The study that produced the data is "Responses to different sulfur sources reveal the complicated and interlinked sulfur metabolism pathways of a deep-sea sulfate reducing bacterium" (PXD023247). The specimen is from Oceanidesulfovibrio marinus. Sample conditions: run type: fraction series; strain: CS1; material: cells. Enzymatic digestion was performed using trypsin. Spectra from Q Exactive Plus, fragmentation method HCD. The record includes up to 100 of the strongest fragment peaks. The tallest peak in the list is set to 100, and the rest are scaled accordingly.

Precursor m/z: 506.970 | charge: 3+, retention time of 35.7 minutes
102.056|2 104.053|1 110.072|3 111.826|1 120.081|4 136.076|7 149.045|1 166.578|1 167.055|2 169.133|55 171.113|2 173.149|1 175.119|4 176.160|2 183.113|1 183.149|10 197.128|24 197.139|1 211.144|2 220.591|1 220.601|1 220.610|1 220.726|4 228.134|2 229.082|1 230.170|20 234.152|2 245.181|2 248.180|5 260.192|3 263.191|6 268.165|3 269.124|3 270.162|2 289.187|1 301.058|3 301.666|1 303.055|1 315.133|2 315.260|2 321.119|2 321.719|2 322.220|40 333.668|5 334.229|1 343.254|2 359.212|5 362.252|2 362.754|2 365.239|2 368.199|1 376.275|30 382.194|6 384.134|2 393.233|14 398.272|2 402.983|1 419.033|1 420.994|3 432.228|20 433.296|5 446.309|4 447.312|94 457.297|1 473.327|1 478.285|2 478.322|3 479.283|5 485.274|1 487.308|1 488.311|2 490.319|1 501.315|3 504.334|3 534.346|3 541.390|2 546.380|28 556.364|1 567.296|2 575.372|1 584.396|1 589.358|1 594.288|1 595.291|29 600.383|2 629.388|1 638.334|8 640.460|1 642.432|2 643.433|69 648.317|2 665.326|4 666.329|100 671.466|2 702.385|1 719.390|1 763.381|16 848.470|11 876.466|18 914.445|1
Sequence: (tmt)-SDYAPIPVAK(tmt) (99%)
Monoisotopic mass: 1517.8859 Da; Explained intensity: 76%; Stretches of unproven order: S1-D2
Fragment ions: {"imm. Y": 136.08, "int(PV-28)": 169.13, "int(VA)": 171.11, "int(PI-28)": 183.15, "int(PV)": 197.13, "int(PI)": 211.14, "intact tag": 230.17, "int(PVA)": 268.17, "y4^2+": 322.22, "y1": 376.28, "b2": 432.23, "y2": 447.31, "y3": 546.38, "a3": 567.30, "b3": 595.29, "a4": 638.33, "y4": 643.43, "b4-18": 648.32, "b4": 666.33, "b5": 763.38, "a6": 848.47, "b6": 876.47}